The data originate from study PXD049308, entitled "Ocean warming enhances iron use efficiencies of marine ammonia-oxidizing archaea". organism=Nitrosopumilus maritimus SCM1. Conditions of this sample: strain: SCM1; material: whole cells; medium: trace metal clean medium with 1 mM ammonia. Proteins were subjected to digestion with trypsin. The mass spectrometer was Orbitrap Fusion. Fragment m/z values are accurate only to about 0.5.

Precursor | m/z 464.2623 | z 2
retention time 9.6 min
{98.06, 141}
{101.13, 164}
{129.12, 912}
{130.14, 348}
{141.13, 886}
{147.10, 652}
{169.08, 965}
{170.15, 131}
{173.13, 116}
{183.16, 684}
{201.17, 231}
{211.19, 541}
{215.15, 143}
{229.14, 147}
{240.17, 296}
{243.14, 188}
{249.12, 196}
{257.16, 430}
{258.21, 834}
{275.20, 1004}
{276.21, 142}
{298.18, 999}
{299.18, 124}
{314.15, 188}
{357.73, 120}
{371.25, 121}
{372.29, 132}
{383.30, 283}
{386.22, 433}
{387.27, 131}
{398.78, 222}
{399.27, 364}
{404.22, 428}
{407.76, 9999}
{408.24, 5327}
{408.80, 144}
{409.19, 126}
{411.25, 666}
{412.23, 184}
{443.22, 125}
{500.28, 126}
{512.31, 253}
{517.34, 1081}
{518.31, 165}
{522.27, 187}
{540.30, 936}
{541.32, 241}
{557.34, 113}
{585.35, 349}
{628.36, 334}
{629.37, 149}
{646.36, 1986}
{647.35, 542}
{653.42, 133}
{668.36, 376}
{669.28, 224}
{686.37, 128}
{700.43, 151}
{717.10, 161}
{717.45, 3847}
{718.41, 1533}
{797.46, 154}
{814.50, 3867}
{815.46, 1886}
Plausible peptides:
* IPAELEQK [firm, 99%]
Mods: none
Formula: C41H70N10O14
Calculated mass: 926.5073 Da
Mass error: +3.0 ppm
Backbone bonds with an ion: 7 of 7
Protein: Uncharacterized protein (Nmar_1179, A9A5S0)
Protein positions: 63-70
Protein's organism: Nitrosopumilus maritimus
Observed mass: 926.510 Da
Order not fixed by the main ion series: none
Annotated peaks:
| m/z | ion |
|---|---|
| 129.12 | y1-H2O+ |
| 147.10 | y1+ |
| 183.16 | a2+ |
| 211.19 | b2+ |
| 257.16 | y2-H2O+ |
| 258.21 | y2-NH3+ |
| 275.20 | y2+ |
| 383.30 | a4+ |
| 386.22 | y3-H2O+ |
| 398.78 | y7-H2O++ |
| 404.22 | y3+ |
| 407.76 | y7++ |
| 411.25 | b4+ |
| 412.23 | b4+ iso1 |
| 517.34 | y4+ |
| 518.31 | y4+ iso1 |
| 628.36 | y5-H2O+ |
| 646.36 | y5+ |
| 647.35 | y5+ iso1 |
| 717.45 | y6+ |
| 718.41 | y6+ iso1 |
| 814.50 | y7+ |
| 815.46 | y7+ iso1 |